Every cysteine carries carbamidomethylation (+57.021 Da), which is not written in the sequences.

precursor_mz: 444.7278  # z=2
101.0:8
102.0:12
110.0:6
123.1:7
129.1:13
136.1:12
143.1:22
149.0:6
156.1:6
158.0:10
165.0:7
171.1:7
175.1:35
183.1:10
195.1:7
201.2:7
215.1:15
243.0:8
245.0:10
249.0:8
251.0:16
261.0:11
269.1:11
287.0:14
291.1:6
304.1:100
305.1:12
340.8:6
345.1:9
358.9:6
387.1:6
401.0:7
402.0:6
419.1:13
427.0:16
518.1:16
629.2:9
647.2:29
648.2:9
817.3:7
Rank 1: AGLEVDER
Match confidence: firm
Other contenders: none
Theoretical neutral mass: 887.4349 Da; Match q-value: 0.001; Protein match: Dihydrolipoyl dehydrogenase (lpd, Q9KPF6); Location: 285-292
Peak identities:
101.0:8 a(2)
102.0:12 ?
110.0:6 ?
123.1:7 ?
129.1:13 b(2)
136.1:12 ?
143.1:22 ?
149.0:6 ?
156.1:6 ?
158.0:10 y(1)-NH3
165.0:7 ?
171.1:7 ?
175.1:35 y(1)
183.1:10 ?
195.1:7 ?
201.2:7 ?
215.1:15 ?
243.0:8 ?
245.0:10 ?
249.0:8 ?
251.0:16 ?
261.0:11 ?
269.1:11 ?
287.0:14 y(2)-NH3
291.1:6 ?
304.1:100 y(2)
305.1:12 ?
340.8:6 ?
345.1:9 ?
358.9:6 ?
387.1:6 ?
401.0:7 ?
402.0:6 ?
419.1:13 y(3)
427.0:16 ?
518.1:16 y(4)
629.2:9 y(5)-H2O
647.2:29 y(5)
648.2:9 y(5) isotope
817.3:7 y(7)

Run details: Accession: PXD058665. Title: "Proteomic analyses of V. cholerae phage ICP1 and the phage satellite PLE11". Organisms in this study: Vibrio cholerae O1 biovar El Tor str. N16961 and Vibrio phage ICP1_2006_E. Proteolysis: trypsin. For these measurements the instrument was Orbitrap Fusion Lumos and fragmentation was done by HCD. Fragment m/z values are accurate only to about 0.5.